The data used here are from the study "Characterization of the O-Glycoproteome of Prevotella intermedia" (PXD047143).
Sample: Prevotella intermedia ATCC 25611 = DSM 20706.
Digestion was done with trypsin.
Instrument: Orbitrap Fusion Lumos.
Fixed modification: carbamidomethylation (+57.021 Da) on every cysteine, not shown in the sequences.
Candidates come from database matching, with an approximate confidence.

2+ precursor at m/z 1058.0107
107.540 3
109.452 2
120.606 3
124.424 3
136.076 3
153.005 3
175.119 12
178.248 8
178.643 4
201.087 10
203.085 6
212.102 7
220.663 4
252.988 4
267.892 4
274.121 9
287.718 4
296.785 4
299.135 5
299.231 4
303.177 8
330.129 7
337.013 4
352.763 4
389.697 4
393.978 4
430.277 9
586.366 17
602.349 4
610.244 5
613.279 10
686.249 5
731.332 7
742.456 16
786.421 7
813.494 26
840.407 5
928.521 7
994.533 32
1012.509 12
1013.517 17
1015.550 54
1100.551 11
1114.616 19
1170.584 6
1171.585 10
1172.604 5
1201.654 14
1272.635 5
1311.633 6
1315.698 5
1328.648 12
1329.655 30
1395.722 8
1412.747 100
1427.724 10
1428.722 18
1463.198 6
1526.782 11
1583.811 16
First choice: AMAEEGNPNSVSDAGVGVLAAR, probability 99%
Modified residues: none
Molecular formula: C86H143N27O33S
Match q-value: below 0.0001
Ion assignments: 175.119 (y1+), 430.277 (y4+), 586.366 (y6+), 742.456 (y8+), 813.494 (y9+), 928.521 (y10+), 1015.550 (y11+), 1114.616 (y12+), 1201.654 (y13+), 1315.698 (y14+), 1412.747 (y15+), 1526.782 (y16+), 1583.811 (y17+), 203.085 (b2+), 274.121 (b3+), 1395.722 (y15-NH3+), 686.249 (b7-NH3+), 201.087 (internal AE), 212.102 (internal NP), 299.135 (internal PNS), 330.129 (internal AEE)